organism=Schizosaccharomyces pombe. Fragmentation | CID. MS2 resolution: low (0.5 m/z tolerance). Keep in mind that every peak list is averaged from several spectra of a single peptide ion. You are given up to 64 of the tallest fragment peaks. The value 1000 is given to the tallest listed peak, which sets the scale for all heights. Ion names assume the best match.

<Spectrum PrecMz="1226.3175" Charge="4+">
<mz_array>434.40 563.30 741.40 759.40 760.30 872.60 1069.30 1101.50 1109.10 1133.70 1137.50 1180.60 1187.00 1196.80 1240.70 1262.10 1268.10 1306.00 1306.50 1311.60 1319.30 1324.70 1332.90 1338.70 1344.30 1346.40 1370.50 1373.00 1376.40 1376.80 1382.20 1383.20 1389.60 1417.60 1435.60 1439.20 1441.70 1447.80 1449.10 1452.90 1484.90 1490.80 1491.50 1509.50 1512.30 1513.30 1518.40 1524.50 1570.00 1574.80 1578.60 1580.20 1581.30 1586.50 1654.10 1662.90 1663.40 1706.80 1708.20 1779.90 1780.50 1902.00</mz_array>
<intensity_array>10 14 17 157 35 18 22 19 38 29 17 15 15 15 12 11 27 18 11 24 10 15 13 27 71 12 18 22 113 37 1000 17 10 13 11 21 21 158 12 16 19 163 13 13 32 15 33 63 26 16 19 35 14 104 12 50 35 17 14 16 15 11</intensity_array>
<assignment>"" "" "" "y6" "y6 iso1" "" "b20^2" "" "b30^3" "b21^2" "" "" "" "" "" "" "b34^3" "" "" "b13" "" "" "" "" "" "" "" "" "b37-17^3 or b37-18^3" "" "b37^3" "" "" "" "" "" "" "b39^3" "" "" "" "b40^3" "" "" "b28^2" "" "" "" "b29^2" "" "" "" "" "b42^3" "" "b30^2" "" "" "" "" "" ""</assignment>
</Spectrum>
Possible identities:
1. ISAADALAHNYLAPYHDPTDEPVADEVFDWSFQDNDLPVETWK (probable, 90%)
PTMs: none
From protein: Mitogen-activated protein kinase sty1 (sty1, Q09892)
Location: 288-330
Protein's organism: Schizosaccharomyces pombe
Order not shown by the fragments: I1-A13, P14-D20, P22-F28, S31-D34, N35-L37, P38-V39, T41-W42